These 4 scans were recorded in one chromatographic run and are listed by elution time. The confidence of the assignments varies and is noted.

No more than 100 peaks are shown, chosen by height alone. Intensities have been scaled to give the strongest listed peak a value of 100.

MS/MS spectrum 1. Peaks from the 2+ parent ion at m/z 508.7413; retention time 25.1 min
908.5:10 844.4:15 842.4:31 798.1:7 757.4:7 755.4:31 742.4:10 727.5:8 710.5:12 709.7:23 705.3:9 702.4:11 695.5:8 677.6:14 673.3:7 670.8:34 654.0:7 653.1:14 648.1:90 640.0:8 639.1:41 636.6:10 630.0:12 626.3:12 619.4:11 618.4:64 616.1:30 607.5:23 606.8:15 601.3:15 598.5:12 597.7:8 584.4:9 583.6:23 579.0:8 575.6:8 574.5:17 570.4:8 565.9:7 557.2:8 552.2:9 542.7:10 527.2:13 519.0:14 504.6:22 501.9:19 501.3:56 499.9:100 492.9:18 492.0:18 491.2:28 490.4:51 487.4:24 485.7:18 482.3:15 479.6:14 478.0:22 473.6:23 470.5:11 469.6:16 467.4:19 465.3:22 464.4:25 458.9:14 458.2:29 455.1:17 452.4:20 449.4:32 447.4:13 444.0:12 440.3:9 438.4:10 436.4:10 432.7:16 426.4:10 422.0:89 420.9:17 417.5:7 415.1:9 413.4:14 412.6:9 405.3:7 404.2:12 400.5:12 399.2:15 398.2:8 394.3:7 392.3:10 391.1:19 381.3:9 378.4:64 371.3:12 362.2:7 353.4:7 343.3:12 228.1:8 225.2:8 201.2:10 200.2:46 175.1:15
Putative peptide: SHSSNITDR [80%]
Annotated peaks:
| m/z | ion |
|---|---|
| 499.9 | precursor-H2O^2 |
| 422.0 | b8^2 |
| 618.4 | y5 |
| 200.2 | b4^2 |
| 842.4 | b8 |
| 391.1 | y3 |
| 399.2 | b4 |
| 175.1 | y1 |
| 626.3 | b6 |
| 619.4 | y5+i |
| 705.3 | y6 |
| 381.3 | b4-H2O |
| 225.2 | b2 |
| 727.5 | b7 |
| 353.4 | y6^2 |

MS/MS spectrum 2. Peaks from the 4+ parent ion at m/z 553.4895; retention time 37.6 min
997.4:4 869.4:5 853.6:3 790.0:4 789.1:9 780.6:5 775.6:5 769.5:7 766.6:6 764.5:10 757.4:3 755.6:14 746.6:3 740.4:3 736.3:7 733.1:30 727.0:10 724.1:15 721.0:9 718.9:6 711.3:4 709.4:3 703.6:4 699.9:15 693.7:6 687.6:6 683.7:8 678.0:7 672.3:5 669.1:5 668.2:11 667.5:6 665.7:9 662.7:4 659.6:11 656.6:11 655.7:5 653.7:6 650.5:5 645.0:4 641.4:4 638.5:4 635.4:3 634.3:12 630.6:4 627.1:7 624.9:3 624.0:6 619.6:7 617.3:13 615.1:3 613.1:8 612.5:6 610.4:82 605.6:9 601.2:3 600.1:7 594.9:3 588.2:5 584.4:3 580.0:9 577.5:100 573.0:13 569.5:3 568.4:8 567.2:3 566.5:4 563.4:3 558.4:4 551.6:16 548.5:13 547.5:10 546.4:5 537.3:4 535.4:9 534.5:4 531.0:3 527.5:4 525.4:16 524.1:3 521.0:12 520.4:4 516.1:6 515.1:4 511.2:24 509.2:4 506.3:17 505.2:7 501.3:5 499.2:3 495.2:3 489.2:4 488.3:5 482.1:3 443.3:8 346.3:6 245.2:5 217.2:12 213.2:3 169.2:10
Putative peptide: none found

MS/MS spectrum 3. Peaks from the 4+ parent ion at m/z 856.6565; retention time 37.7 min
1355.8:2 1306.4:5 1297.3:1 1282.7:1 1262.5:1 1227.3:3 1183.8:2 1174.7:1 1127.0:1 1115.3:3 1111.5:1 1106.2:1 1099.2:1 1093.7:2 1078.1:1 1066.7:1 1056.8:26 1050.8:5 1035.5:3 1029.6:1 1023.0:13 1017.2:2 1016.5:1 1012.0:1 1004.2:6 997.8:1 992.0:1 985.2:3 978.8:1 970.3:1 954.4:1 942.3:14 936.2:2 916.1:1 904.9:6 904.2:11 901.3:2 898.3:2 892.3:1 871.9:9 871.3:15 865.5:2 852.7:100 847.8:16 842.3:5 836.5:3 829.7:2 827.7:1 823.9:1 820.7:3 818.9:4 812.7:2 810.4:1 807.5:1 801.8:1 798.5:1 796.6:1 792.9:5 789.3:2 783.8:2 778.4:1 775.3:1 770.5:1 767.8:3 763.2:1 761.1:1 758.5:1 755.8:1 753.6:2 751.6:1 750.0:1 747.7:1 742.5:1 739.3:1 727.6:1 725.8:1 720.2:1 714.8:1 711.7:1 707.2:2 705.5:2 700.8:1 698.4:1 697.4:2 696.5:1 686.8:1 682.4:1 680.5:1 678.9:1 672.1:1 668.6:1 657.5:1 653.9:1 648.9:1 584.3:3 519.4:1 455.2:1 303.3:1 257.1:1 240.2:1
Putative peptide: unknown

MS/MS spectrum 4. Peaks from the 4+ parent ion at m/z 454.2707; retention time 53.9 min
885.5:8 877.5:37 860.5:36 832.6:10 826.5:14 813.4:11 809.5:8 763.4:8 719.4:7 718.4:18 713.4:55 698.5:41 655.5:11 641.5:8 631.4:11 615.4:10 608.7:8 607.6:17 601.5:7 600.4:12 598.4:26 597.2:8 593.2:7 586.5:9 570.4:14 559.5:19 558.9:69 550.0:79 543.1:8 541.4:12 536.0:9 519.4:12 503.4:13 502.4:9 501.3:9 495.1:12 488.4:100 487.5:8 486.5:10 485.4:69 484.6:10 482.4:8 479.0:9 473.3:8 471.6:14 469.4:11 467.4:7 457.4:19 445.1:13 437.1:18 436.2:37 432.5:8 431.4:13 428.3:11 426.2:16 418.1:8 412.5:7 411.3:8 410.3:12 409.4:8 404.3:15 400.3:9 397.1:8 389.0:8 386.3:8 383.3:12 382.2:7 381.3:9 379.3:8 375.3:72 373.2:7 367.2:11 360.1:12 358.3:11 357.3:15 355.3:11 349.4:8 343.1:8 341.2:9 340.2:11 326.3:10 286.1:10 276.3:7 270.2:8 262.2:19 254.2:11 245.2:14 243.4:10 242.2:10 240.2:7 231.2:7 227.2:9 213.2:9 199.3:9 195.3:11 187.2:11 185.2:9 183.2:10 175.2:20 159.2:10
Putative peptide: no confident match

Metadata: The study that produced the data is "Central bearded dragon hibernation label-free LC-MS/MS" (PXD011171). In terms of species, the sample is from Pogona vitticeps. The peptides result from digestion with trypsin. MS used: Orbitrap Fusion Lumos. Fragment m/z values are accurate only to about 0.5.